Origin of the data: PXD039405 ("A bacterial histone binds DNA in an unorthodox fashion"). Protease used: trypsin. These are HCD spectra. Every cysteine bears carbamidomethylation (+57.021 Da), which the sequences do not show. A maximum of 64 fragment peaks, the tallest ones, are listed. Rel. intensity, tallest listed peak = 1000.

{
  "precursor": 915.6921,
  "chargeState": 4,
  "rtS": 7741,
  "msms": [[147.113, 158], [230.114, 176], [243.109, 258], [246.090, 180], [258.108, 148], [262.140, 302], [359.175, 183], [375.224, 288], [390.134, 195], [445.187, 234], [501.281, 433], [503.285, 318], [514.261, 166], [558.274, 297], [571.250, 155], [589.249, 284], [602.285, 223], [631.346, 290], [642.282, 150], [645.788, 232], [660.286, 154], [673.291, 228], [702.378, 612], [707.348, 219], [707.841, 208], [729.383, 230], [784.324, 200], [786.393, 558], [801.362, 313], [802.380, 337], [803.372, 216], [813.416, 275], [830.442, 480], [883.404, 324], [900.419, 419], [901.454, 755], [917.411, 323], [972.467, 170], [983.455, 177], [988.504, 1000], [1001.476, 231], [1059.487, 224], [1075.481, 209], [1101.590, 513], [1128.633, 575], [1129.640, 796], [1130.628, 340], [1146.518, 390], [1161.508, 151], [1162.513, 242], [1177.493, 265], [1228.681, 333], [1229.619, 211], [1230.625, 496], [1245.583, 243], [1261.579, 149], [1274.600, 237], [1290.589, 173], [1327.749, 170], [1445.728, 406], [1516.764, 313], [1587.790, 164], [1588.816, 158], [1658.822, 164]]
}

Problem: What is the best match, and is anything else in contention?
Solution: AMNQLDQVTQVNAATSEEAAAASQELSAQAQQLDK
Confidence: 99%

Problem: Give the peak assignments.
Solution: 147.11 -> y1 | 262.14 -> y2 | 375.22 -> y3 | 503.29 -> y4 | 631.35 -> y5 | 702.38 -> y6 | 830.44 -> y7 | 988.50 -> y9 | 1101.59 -> y10 | 1230.63 -> y11 | 1445.73 -> y13 | 1516.76 -> y14 | 1587.79 -> y15 | 1658.82 -> y16 | 445.19 -> b4 | 558.27 -> b5 | 673.29 -> b6 | 801.36 -> b7 | 900.42 -> b8 | 1001.48 -> b9 | 813.42 -> y7-17 | 784.32 -> b7-17 | 883.40 -> b8-17 | 983.46 -> b9-18 | 230.11 -> int TQ | 243.11 -> int NQ | 258.11 -> int QE
Further peaks fit a co-eluting peptide: NMITGAAQM(ox)DGAILVVSSADGPMPQTR [z=3] - 246.09 -> b2 | 359.18 -> b3 | 501.28 -> y4 | 786.39 -> y7 | 1059.49 -> y10 | 1146.52 -> y11 | 1177.49 -> b12 | 1245.58 -> y12 | 1290.59 -> b13